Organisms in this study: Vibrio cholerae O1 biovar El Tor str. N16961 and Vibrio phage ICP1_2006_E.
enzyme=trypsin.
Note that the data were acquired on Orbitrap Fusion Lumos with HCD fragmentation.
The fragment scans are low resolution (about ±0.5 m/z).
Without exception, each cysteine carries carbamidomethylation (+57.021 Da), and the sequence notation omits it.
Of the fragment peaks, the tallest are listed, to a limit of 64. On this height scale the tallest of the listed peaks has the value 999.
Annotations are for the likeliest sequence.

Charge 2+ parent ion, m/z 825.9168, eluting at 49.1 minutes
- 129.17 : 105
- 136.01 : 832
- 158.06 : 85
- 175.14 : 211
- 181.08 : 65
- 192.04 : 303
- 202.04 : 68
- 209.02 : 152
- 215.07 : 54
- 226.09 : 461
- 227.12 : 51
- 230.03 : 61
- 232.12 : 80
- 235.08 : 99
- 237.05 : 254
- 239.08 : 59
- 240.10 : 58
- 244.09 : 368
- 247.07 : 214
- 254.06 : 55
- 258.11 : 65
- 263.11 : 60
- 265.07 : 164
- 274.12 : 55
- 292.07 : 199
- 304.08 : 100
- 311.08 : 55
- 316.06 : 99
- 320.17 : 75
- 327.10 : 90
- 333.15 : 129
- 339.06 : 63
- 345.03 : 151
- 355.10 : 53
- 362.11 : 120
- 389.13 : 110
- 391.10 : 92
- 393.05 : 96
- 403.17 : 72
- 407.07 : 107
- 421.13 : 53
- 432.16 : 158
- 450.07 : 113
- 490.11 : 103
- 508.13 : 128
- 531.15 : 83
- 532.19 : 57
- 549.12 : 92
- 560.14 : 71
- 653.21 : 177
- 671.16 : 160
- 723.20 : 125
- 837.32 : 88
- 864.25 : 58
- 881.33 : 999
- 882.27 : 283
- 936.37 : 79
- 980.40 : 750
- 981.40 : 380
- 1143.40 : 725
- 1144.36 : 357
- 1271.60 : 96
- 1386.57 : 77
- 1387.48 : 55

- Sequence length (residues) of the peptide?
  Its length is 14 residues.

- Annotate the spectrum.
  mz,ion
175.14,y1
232.12,y2
333.15,y3
432.16,y4
560.14,y5
723.20,y6
881.33,y8
980.40,y9
1143.40,y10
1271.60,y11
1386.57,y12
265.07,b2
508.13,b4
671.16,b5
158.06,y1-NH3
215.07,y2-NH3
316.06,y3-NH3
864.25,y8-NH3
247.07,b2-H2O
362.11,b3-H2O
490.11,b4-H2O
653.21,b5-H2O
237.05,a2
882.27,y8 isotope
981.40,y9 isotope
1144.36,y10 isotope
1387.48,y12 isotope

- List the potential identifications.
  YTDKYVGTYQVTGR, 99%

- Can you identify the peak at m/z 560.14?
  m/z 560.14 is due to y5, that is, the last 5 residues (QVTGR), charge 1+.

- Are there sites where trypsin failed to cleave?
  The number of missed sites is 1: after K4.

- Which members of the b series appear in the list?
  b2, b4 and b5.